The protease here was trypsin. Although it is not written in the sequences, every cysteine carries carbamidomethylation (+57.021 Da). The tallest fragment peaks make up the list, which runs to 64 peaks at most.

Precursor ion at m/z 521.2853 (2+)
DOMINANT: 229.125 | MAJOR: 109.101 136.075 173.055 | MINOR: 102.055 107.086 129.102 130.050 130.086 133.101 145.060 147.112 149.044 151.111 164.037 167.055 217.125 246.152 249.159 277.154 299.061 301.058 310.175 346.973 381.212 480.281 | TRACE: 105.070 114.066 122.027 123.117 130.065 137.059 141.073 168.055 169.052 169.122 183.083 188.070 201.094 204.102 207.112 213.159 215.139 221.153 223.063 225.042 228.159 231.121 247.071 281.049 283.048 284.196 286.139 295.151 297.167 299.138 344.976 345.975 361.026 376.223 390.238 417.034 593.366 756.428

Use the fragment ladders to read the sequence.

Taking the precursor at m/z 521.2853 with its charge of 2+, we get a neutral mass of 1040.556 Da.

y series, C-terminal residue first, counted from water plus a proton (19.018):
y1 147.112: +128.094 = K
y2 310.175: +163.063 = Y
y3 381.212: +71.037 = A
y4 480.281: +99.069 = V
y5 593.366: +113.085 = L/I
y6 756.428: +163.062 = Y
Between the last y ion and the whole peptide (MH+): 285.14 = a gap (could be E + R, or V + W, in either order)

Stepping through the b ions from the N-terminus, beginning from a proton (1.007):
b 173.055: +172.048 = a gap (could be D + G, in either order)
b 286.139: +113.084 = L/I

Result: [172.048]LYLVAYK, incomplete where a mass is shown. I and L are not distinguished.

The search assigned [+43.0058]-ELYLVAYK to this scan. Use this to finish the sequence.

- [+43.0058]-E: calculated 172.048, observed 172.048
Peptide mass: 1040.554 Da (calculated).

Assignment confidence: fairly high
Identified fragments: 102.06 is immonium E | 129.10 is y1-H2O | 130.09 is y1-NH3 | 136.08 is immonium Y | 145.06 is a1 | 147.11 is y1 | 173.06 is b1 | 284.20 is LVA internal | 286.14 is b2 | 310.18 is y2 | 376.22 is YLV internal | 381.21 is y3 | 390.24 is LYL internal | 480.28 is y4 | 593.37 is y5 | 756.43 is y6